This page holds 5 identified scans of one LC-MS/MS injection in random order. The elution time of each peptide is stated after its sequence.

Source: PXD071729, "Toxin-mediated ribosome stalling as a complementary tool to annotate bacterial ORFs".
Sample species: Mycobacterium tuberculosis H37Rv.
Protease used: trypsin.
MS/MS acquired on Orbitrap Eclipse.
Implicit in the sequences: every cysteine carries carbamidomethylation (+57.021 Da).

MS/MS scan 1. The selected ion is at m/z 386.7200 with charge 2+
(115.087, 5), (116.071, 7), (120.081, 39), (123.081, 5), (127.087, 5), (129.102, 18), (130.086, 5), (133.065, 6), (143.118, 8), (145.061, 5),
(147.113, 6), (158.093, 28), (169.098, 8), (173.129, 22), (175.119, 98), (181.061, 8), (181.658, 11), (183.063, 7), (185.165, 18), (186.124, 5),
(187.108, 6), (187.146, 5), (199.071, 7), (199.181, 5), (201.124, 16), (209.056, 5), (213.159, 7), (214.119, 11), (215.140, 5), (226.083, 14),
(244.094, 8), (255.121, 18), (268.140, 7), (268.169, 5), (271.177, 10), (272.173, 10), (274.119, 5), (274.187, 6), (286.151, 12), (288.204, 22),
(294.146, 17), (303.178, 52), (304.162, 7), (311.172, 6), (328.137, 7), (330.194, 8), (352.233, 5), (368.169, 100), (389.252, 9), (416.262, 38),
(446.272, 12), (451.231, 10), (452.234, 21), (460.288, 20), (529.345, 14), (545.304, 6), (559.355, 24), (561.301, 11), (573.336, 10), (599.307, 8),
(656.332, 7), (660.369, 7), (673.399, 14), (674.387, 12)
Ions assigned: 175.12 [y1], 303.18 [y3], 416.26 [y4], 529.35 [y5], 244.09 [b2], 158.09 [y1-NH3], 286.15 [y3-NH3], 226.08 [b2-H2O]
Candidate: ENLLGAR
Probability correct: 0.90
Retention time: 76.1 min

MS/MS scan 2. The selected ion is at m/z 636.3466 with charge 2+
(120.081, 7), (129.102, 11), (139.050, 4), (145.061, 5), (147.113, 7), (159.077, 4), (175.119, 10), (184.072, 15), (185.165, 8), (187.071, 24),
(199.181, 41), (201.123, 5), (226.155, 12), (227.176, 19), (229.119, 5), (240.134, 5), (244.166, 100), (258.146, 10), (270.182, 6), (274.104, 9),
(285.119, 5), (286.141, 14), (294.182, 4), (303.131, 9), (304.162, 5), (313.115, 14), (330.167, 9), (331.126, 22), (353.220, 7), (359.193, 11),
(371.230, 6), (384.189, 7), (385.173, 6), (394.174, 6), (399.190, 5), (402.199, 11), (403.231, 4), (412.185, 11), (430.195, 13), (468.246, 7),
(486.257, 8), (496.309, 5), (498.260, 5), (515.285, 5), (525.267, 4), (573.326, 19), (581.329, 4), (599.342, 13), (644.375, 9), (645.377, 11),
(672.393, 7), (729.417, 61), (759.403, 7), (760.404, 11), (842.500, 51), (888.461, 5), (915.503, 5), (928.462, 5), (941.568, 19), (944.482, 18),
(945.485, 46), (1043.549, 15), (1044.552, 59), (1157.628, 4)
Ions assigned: 147.11 [y1], 244.17 [y2], 359.19 [y3], 573.33 [y5], 672.39 [y6], 729.42 [y7], 842.50 [y8], 941.57 [y9], 145.06 [b2], 331.13 [b4], 430.20 [b5], 129.10 [y1-H2O], 226.16 [y2-H2O], 184.07 [b3-H2O], 313.12 [b4-H2O], 412.19 [b5-H2O], 525.27 [b6-H2O], 303.13 [a4], 402.20 [a5], 159.08 [GE-CO internal], 187.07 [GE internal], 201.12 [VT internal], 229.12 [EV internal], 240.13 [GVT-H2O internal], 258.15 [GVT internal], 270.18 [VIG internal], 274.10 [SGE internal], 286.14 [GEV internal], 330.17 [TID internal], 371.23 [IGVT internal]
Candidate: GSGEVIGVTIDPK
Probability correct: 0.99
Probable co-eluting peptide: IIVGQDQLVER (2+), giving 175.12 [y1], 227.18 [b2], 304.16 [y2], 403.23 [y3], 644.38 [y5], 759.40 [y6], 944.48 [y8], 1043.55 [y9]
Retention time: 90.1 min

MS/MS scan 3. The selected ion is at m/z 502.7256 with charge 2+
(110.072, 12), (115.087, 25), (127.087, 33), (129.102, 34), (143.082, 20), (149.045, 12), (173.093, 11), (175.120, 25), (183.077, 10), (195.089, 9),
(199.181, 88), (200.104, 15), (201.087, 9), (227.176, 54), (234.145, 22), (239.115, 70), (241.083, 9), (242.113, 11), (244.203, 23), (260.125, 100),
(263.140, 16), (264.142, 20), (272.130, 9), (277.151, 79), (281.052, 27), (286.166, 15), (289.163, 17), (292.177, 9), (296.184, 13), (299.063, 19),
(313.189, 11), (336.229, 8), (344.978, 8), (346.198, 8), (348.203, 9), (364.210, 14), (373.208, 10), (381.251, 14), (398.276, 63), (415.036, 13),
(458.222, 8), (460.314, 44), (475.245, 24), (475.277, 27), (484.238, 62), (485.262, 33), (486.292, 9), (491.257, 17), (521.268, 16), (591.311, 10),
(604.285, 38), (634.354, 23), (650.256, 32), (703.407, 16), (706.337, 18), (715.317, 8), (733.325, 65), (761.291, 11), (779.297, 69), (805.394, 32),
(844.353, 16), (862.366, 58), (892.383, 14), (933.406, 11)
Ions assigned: 175.12 [y1], 289.16 [y2], 475.25 [y3], 604.29 [y4], 733.33 [y5], 862.37 [y6], 933.41 [y7], 143.08 [b2], 458.22 [y3-NH3], 715.32 [y5-H2O], 844.35 [y6-H2O], 115.09 [a2]
Candidate: AAEEEWNR
Probability correct: 0.99
Retention time: 33.0 min

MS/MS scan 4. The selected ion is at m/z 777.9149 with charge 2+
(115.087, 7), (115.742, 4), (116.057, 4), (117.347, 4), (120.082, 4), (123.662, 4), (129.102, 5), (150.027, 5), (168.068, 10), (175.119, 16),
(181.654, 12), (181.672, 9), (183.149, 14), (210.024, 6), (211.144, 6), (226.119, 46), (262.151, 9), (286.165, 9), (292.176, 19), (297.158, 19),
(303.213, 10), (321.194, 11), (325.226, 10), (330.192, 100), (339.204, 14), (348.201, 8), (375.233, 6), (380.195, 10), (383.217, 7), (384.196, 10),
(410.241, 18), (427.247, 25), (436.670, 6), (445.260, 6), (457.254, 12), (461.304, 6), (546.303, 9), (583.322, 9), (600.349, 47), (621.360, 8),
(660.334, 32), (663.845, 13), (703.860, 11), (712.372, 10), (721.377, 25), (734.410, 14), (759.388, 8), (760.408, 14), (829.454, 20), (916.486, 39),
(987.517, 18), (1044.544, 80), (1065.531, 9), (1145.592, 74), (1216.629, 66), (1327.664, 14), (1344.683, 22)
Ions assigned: 175.12 [y1], 262.15 [y2], 375.23 [y3], 600.35 [y5], 829.45 [y7], 916.49 [y8], 987.52 [y9], 1044.54 [y10], 1145.59 [y11], 1216.63 [y12], 1344.68 [y13], 721.38 [y14²⁺], 211.14 [b2], 339.20 [b3], 410.24 [b4], 583.32 [y5-NH3], 1327.66 [y13-NH3], 663.85 [y13-H2O²⁺], 712.37 [y14-H2O²⁺], 321.19 [b3-H2O], 183.15 [a2], 226.12 [PQ internal], 297.16 [PQA internal]
Candidate: LPQATGASTQPQLSR
Probability correct: 0.99
Retention time: 69.5 min

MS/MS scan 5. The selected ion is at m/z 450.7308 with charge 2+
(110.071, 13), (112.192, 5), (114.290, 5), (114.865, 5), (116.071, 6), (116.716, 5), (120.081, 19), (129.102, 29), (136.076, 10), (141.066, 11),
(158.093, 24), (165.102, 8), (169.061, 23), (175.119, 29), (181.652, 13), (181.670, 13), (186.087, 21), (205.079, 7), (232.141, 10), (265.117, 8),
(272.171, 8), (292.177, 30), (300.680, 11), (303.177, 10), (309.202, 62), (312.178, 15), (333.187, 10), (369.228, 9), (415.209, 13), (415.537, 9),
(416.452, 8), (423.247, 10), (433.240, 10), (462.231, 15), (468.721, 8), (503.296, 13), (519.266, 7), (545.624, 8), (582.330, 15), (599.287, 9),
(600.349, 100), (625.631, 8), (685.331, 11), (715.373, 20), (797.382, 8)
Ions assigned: 175.12 [y1], 232.14 [y2], 303.18 [y3], 503.30 [y5], 600.35 [y6], 300.68 [y6²⁺], 715.37 [y7], 186.09 [b2], 582.33 [y6-H2O], 169.06 [b2-NH3], 158.09 [a2]
Candidate: NADPTVAGR
Probability correct: 0.99
Retention time: 24.5 min